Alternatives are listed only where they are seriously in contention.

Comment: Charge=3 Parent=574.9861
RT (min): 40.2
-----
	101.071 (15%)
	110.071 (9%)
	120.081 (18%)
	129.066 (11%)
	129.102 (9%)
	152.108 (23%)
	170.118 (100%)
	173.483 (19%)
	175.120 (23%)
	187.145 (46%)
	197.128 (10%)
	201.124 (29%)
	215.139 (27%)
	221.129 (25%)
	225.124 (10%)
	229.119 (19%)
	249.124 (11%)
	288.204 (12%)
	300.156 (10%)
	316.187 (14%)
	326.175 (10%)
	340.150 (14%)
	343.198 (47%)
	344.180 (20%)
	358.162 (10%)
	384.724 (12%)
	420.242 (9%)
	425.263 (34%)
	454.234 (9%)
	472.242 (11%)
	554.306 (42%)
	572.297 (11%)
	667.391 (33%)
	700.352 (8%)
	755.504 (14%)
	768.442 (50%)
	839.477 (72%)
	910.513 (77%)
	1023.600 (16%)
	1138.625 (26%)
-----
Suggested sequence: GAK[hydroxyisobutyryl]EIDIAATLEHLR
Estimated probability: 90%
Calculated monoisotopic mass: 1721.9312 Da | Cleavages seen: 13 of 14 | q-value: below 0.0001 | Species: Mus musculus
Fragment ions: 910.513 y8+, 839.477 y7+, 768.442 y6+, 343.198 b3+, 187.145 TL-CO internal, 554.306 y4+, 425.263 y3+, 667.391 y5+, 201.124 ID-CO internal, 215.139 TL internal, 1138.625 y10+, 175.120 y1+, 344.180 K[hydroxyisobutyryl]E internal, 229.119 ID internal, 1023.600 y9+, 101.071 a2+, 316.187 K[hydroxyisobutyryl]E-CO internal, 340.150 EID-H2O internal, 288.204 y2+, 384.724 y6++, 572.297 K[hydroxyisobutyryl]EID internal, 129.066 b2+, 472.242 b4+, 326.175 b3-NH3+, 197.128 TL-H2O internal, 358.162 EID internal, 300.156 DIA internal, 454.234 b4-H2O+, 110.071 immonium H, 420.242 y7++, 700.352 b6+

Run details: Organism(s): Mus musculus. The proteins underwent trypsin digestion. Fragmentation was carried out by HCD, with Q Exactive Plus as the instrument.